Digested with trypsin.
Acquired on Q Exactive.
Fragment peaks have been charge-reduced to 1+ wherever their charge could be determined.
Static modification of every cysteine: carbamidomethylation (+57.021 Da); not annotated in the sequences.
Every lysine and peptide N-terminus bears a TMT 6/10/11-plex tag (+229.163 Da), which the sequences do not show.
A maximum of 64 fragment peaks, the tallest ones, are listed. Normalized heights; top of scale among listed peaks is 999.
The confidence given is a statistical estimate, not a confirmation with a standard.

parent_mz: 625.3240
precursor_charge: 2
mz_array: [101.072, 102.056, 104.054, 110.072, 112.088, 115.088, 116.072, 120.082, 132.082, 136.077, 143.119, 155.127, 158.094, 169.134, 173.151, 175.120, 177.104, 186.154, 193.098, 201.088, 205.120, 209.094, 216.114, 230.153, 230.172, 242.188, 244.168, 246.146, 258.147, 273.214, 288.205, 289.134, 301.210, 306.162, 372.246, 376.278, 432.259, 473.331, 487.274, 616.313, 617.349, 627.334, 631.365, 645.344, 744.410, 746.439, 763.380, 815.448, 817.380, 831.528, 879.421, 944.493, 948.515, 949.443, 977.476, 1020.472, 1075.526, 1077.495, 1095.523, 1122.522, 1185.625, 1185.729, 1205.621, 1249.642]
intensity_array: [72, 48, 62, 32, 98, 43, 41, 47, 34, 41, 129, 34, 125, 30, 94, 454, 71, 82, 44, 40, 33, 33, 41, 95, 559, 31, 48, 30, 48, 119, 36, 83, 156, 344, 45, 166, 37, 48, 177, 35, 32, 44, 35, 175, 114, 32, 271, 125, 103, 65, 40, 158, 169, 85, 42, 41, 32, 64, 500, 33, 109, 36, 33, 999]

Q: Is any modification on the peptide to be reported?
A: No modifications to list.

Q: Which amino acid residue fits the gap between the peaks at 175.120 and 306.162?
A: For a gap of 131.042, the match is methionine (M), with residue mass 131.040.

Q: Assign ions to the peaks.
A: {"102.056": "imm E", "104.054": "imm M", "112.088": "imm R-NH3", "158.094": "y1-NH3", "175.120": "y1", "230.172": "tag ion", "258.147": "internal GTV", "273.214": "a1", "289.134": "y2-NH3", "301.210": "b1", "306.162": "y2", "372.246": "b2", "487.274": "b3", "616.313": "precursor-H2O^2", "617.349": "a5", "627.334": "b5-H2O", "645.344": "b5", "744.410": "b6", "763.380": "y7", "815.448": "b7", "944.493": "b8", "949.443": "y9", "1075.526": "b9", "1249.642": "precursor"}

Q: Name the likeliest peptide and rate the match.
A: {"AADGTVAEMR": "99%"}